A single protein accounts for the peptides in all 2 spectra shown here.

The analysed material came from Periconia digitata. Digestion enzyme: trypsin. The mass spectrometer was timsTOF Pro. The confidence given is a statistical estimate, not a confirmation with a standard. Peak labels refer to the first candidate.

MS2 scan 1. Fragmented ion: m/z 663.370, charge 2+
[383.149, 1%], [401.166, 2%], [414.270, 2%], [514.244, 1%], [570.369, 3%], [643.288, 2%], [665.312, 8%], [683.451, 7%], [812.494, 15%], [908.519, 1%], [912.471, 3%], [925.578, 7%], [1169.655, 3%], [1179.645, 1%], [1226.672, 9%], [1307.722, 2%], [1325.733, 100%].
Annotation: y4 at 414.270, y5 at 570.369, y6 at 683.451, y7 at 812.494, y8 at 925.578, y10 at 1169.655, y11 at 1226.672, b4 at 401.166, b5 at 514.244, b6 at 643.288, b8 at 912.471, b11 at 1179.645, b4-H2O at 383.149, parent at 1325.733
Candidate: VGDEIEIRPGIK, firm

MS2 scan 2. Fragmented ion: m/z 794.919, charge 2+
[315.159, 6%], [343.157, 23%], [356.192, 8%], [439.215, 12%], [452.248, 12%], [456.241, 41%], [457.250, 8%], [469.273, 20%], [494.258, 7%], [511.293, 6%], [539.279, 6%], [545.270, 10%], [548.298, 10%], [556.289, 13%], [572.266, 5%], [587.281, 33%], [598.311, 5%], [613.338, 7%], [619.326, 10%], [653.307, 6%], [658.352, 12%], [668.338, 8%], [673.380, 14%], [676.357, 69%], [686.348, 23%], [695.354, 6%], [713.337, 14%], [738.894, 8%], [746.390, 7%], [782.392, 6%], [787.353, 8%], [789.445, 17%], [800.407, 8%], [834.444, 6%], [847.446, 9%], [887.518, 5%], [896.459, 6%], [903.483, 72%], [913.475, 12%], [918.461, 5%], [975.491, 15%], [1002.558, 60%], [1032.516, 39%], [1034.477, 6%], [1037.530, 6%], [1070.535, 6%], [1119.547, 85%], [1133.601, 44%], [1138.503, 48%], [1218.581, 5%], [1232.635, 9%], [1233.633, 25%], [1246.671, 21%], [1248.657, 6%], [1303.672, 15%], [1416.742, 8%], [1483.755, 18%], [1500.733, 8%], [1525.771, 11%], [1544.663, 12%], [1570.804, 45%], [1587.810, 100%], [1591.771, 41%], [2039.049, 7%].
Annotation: y6 at 548.298, y7 at 619.326, y8 at 676.357, y9 at 789.445, y10 at 903.483, y10²⁺ at 452.248, y11 at 1002.558, y12 at 1133.601, y13 at 1246.671, y14²⁺ at 673.380, b3 at 343.157, b4 at 456.241, b5 at 587.281, b6 at 686.348, b7 at 800.407, b8 at 913.475, y8-H2O at 658.352, b4-NH3 at 439.215, b6-H2O at 668.338, b7-H2O at 782.392, b8-NH3 at 896.459, a3 at 315.159
Candidate: NEVLMVNIGAATTGAK, firm
Probable co-eluting peptide: GNLALSGGATDILEEK, charge 2, m/z 794.41; its peaks: b4 at 356.192, b5 at 469.273, y6 at 746.390, y9 at 975.491, y10 at 1032.516, b12 at 1070.535, y11 at 1119.547, y12 at 1232.635, y13 at 1303.672, y14 at 1416.742

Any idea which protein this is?
Eukaryotic translation initiation factor 2 subunit gamma (PDIGIT_LOCUS14802, A0A9W4XZ79).

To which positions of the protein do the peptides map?
VGDEIEIRPGIK (323-334), NEVLMVNIGAATTGAK (433-448).

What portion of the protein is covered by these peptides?
Coverage = 28/502 residues = 6%.